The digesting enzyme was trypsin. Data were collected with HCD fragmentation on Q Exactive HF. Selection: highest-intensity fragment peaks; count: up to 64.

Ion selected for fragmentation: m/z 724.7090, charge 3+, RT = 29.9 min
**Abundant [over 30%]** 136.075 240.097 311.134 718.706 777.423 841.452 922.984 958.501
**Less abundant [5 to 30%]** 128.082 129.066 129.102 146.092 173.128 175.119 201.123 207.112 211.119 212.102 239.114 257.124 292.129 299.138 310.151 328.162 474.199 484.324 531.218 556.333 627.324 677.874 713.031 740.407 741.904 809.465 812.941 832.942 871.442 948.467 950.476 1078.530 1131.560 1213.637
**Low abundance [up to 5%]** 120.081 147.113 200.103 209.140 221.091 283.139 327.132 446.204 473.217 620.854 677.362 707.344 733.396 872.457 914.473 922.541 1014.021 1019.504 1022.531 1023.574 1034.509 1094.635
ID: QQAYGAAQNEATIGREPLVR, 0.99
Elemental formula: C92H150N30O31
Calculated monoisotopic mass: 2171.1083 Da
Intensity explained: 78%
Cleavages seen: 12 of 19
Neutral mass: 2171.105 Da
Residues whose order the peaks leave open: A11-E16, P17-V19
Fragment matches:
| m/z | ion |
|---|---|
| 129.066 | GA internal |
| 136.075 | Y immonium |
| 175.119 | y1 |
| 200.103 | QA internal |
| 221.091 | YG internal |
| 239.114 | b2-18 |
| 240.097 | b2-17 |
| 257.124 | b2 |
| 292.129 | AYG internal |
| 310.151 | b3-18 |
| 311.134 | b3-17 |
| 328.162 | b3 |
| 473.217 | b4-18 |
| 474.199 | b4-17 |
| 484.324 | y4 |
| 531.218 | b5-17 |
| 556.333 | y10^2 |
| 620.854 | y11^2 |
| 677.874 | y12^2 |
| 718.706 | precursor-18^3 |
| 733.396 | y13-17^2 |
| 741.904 | y13^2 |
| 777.423 | y14^2 |
| 809.465 | y7-17 |
| 812.941 | y15^2 |
| 832.942 | y16-17^2 |
| 841.452 | y16^2 |
| 914.473 | y17-17^2 |
| 922.541 | y8-17 |
| 922.984 | y17^2 |
| 958.501 | y18^2 |
| 1014.021 | y19-17^2 |
| 1022.531 | y19^2 |
| 1094.635 | y10-17 |